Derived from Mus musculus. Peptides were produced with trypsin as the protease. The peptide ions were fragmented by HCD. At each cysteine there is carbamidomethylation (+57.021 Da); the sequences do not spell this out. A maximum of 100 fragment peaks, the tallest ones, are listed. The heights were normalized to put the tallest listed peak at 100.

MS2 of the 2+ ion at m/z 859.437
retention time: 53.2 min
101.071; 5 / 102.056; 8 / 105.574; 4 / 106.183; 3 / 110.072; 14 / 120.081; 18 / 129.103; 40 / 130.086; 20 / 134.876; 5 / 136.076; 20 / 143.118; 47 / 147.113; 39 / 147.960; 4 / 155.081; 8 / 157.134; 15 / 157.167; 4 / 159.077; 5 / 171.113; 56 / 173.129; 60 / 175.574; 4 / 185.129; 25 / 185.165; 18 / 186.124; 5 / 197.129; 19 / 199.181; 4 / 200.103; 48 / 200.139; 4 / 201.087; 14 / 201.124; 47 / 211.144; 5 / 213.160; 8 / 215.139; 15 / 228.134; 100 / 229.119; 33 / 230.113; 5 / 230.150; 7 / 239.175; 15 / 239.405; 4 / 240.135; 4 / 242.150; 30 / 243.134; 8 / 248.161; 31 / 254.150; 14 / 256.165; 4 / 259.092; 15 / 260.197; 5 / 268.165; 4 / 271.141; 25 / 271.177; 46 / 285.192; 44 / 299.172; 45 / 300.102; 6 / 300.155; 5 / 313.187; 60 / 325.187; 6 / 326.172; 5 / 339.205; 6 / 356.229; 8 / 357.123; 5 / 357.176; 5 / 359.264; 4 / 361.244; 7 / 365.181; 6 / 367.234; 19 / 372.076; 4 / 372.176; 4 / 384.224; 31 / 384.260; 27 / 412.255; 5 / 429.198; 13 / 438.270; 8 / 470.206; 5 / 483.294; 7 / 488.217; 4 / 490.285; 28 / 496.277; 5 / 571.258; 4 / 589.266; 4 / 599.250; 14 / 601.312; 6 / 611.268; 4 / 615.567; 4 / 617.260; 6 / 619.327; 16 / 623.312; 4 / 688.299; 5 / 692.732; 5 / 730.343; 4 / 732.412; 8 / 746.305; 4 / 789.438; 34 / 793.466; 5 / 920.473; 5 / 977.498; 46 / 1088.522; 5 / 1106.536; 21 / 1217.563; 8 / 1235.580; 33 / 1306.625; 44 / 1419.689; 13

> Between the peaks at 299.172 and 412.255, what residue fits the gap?
The observed gap, 113.083, agrees with the residue mass of leucine or isoleucine (L/I), 113.084.

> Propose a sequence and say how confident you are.
VAGALAEEGMGLEEITK 99%

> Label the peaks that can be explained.
147.113 (y_1), 248.161 (y_2), 361.244 (y_3), 490.285 (y_4), 619.327 (y_5), 732.412 (y_6), 789.438 (y_7), 920.473 (y_8), 977.498 (y_9), 1106.536 (y_10), 1235.580 (y_11), 1306.625 (y_12), 1419.689 (y_13), 171.113 (b_2), 228.134 (b_3), 299.172 (b_4), 412.255 (b_5), 483.294 (b_6), 129.103 (y_1-H2O), 130.086 (y_1-NH3), 230.150 (y_2-H2O), 601.312 (y_5-H2O), 1088.522 (y_10-H2O), 1217.563 (y_11-H2O), 143.118 (a_2), 200.139 (a_3), 271.177 (a_4), 384.260 (a_5), 200.103 (internal-AGA), 242.150 (internal-GAL), 256.165 (internal-ALA), 300.155 (internal-GLE), 313.187 (internal-AGAL), 372.176 (internal-LEE), 429.198 (internal-GLEE), 102.056 (immonium E)

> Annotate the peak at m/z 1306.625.
Ion y_12 is the peak at m/z 1306.625: the last 12 residues (AEEGMGLEEITK), charge 1+.